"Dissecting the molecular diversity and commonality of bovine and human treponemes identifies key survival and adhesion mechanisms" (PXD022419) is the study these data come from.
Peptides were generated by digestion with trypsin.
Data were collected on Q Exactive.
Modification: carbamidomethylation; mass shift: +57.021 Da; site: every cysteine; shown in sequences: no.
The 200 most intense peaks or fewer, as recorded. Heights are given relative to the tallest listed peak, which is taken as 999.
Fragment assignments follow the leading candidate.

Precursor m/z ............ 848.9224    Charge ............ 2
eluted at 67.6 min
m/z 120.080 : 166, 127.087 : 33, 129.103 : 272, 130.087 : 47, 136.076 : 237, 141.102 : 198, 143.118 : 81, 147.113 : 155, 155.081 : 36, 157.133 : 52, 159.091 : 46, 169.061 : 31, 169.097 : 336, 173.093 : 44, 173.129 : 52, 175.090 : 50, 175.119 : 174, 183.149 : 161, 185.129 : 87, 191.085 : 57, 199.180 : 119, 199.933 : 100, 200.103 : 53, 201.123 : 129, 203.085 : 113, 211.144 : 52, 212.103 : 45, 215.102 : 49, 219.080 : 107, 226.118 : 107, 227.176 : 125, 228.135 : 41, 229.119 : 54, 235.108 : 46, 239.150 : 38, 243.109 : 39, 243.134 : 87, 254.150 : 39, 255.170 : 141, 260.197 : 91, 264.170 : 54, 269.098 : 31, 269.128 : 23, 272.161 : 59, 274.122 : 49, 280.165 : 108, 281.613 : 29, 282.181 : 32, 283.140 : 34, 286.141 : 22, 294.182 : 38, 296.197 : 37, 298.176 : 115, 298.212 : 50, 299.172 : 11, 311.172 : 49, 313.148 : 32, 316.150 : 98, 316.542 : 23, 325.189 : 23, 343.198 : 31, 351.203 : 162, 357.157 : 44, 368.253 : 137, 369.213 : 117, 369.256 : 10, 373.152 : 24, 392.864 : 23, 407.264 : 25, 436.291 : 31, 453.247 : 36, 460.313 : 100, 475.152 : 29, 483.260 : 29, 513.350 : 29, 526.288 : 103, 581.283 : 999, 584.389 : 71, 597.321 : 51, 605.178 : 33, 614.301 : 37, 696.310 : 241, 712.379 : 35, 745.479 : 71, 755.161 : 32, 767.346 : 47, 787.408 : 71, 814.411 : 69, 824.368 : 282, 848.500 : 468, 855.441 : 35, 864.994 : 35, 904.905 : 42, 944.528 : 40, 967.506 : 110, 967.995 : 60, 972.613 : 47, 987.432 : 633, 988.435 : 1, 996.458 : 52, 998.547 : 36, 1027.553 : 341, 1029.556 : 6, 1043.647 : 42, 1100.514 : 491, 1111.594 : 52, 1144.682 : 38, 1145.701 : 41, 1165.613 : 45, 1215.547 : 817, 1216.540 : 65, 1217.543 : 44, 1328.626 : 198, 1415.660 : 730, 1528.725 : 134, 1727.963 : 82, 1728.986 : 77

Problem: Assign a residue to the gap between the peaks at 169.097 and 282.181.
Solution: Peak-to-peak difference 113.084; matches leucine or isoleucine (L/I), residue mass 113.084.

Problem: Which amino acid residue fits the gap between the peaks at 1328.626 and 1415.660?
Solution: A difference of 87.034 is observed; it matches serine (S), residue mass 87.032.

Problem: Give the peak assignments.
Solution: Imm-Y at 136.08, a2 at 141.10, Imm-W at 159.09, b2 at 169.10, IS-CO internal at 173.13, y1 at 175.12, PI-CO internal at 183.15, IS internal at 201.12, PI internal at 211.14, ID internal at 229.12, b3-H2O at 264.17, PIS-H2O internal at 280.17, b3 at 282.18, PIS internal at 298.18, SID internal at 316.15, b4-H2O at 351.20, b4 at 369.21, PISID internal at 526.29, y4 at 581.28, b6 at 597.32, y5 at 696.31, y6 at 767.35, y7 at 824.37, y8 at 987.43, y8 M+1 at 988.44, y9 at 1100.51, y10 at 1215.55, y10 M+1 at 1216.54, y10 M+2 at 1217.54, y11 at 1328.63, y12 at 1415.66

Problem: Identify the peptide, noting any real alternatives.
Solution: APISIDIYGAN[Deamidated]GWYR (prob. 99%)

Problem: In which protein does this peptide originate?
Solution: DUF4015 domain-containing protein (TPHV1_190061, A0A0B7GS70, Treponema phagedenis), residues 558 to 572 (not unique: other genes encoding it, 2).

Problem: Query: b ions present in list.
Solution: b2, b3, b4 and b6.

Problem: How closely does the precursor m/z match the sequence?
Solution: The theoretical m/z is 848.9201, which gives an error of +2.7 ppm.

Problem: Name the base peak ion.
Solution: The peak at m/z 581.283 is the ion y4, which here means the last 4 residues (GWYR), charge 1+.